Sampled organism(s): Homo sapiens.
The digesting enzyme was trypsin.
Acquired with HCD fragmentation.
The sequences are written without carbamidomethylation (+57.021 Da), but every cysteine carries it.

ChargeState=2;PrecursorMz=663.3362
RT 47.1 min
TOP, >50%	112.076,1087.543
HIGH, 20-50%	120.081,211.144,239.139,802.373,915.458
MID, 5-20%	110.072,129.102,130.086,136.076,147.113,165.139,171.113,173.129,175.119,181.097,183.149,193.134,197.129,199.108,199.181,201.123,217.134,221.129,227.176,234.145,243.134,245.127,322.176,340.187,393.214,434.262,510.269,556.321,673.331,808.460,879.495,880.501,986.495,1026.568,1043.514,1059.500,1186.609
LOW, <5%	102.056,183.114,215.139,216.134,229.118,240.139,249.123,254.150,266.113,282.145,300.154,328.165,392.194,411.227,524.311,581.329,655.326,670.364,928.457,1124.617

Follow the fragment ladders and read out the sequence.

Taking the precursor at m/z 663.3362 with its charge of 2+, we get a neutral mass of 1324.658 Da.

In the y series, reading runs from the C-terminus and begins at water plus a proton (19.018):
y1 175.119: +156.101 = R
y? 510.269: +335.150 = residues left unassigned
y? 673.331: +163.062 = Y
y? 802.373: +129.042 = E
y? 915.458: +113.085 = L/I
y? 986.495: +71.037 = A
y? 1087.543: +101.048 = T
y? 1186.609: +99.066 = V
MH+ minus the last y ion: 139.06 = P with the terminal +42.01

b ladder, starting at 1.007 for a proton, read from the N-terminus:
b? 239.139: +238.132 = residues left unassigned
b? 340.187: +101.048 = T
b? 411.227: +71.040 = A
b? 524.311: +113.084 = L/I

What the steps support is (ac)-PVTALEY<gap 335.150>R; they leave the rest open. Read L as L or I.

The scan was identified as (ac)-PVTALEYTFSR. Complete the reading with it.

Gap 335.150 -> TFS (335.148)
The whole peptide comes to 1324.666 Da, against 1324.658 measured.

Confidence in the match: highly likely, 90%
Fragment assignments: a1 112.076 | y9 1087.543 | a2 211.144 | immonium F 120.081 | b2 239.139 | y6 802.373 | y7 915.458 | y8 986.495 | y5 673.331 | b2-H2O 221.129 | y10 1186.609 | y1 175.119 | b3-H2O 322.176 | immonium Y 136.076 | b4-H2O 393.214 | internal VT 201.123 | b3 340.187 | y2-NH3 245.127 | internal VT-CO 173.129 | internal LE 243.134 | y4 510.269 | internal LE-CO 215.139 | internal TF 249.123 | b4 411.227 | b5 524.311 | y5-H2O 655.326 | immonium E 102.056 | y3-NH3 392.194 | y5-H2O²⁺ 328.165 | internal VT-H2O 183.114